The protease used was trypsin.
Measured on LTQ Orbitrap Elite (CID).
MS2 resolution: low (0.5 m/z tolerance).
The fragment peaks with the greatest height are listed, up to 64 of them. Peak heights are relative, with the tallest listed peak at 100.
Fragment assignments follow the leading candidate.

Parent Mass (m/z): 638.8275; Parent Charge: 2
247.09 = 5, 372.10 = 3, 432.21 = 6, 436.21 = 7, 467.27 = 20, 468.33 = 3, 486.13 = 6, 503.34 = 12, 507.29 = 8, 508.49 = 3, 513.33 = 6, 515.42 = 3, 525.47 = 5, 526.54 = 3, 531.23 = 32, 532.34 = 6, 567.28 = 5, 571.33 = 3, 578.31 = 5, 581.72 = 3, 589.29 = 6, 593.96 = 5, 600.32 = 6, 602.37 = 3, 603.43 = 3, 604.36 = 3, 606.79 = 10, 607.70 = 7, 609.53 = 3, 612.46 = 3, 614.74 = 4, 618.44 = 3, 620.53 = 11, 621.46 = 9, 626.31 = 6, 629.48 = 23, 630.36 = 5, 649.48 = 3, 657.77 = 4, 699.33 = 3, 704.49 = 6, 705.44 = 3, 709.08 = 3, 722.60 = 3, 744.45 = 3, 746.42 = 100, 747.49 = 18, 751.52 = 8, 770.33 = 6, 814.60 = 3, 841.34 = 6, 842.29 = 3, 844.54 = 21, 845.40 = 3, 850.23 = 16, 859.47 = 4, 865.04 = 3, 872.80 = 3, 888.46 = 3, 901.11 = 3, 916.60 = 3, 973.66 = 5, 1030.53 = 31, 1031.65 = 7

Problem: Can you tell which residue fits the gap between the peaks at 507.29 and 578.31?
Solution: A residue mass of 71.04, that of alanine (A), matches the observed gap of 71.02.

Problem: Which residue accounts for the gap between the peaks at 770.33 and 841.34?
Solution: The step is 71.01; alanine (A) has residue mass 71.04 and matches it.

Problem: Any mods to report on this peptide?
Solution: Yes, specifically oxidation on M2.

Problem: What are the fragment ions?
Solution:
  436.21 y4
  507.29 y5
  578.31 y6
  746.42 y8
  859.47 y9
  1030.53 y12
  589.29 y13 2+
  247.09 b2
  531.23 b6
  699.33 b8
  770.33 b9
  841.34 b10
  503.34 a6
  600.32 a7
  532.34 b6 isotope
  747.49 y8 isotope
  842.29 b10 isotope
  1031.65 y12 isotope

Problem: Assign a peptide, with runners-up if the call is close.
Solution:
  VM[+15.9949]GGGLPAAAFGGR - confident

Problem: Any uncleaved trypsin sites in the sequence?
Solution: Missed cleavages: none.

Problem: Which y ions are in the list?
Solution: y4, y5, y6, y8, y9, y12 and y13.